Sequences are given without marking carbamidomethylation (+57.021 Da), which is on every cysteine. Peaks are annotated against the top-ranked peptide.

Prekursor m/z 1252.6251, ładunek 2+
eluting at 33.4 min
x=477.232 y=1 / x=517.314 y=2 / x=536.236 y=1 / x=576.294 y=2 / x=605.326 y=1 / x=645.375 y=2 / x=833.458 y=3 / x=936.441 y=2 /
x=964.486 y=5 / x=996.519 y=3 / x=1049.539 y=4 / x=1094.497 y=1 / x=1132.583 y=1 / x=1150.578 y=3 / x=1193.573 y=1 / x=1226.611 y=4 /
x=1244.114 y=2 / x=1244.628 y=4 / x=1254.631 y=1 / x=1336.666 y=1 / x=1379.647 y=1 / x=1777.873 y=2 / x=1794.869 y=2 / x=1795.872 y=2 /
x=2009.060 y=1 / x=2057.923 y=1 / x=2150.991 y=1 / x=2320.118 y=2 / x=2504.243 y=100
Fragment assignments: 517.314 = y4, 645.375 = y5 +Q, 833.458 = y7 +ST, 996.519 = y8 +Y, 1226.611 = y10 +TE, 2320.118 = y20, 936.441 = b9, 1150.578 = b11 +LT, 1336.666 = y11-H2O, 1244.114 = p-NH3++, 2504.243 = p
Candidate: AILGSYDSELTQTEYSTQLTQR 0.90
Chemical formula: C107H170N28O41; Organism: Mus musculus; Measured neutral mass: 2503.236 Da

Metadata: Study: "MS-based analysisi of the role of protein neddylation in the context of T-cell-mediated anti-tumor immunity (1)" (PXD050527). Sample: Mus musculus. Peptides were produced with trypsin as the protease. MS used: timsTOF Pro.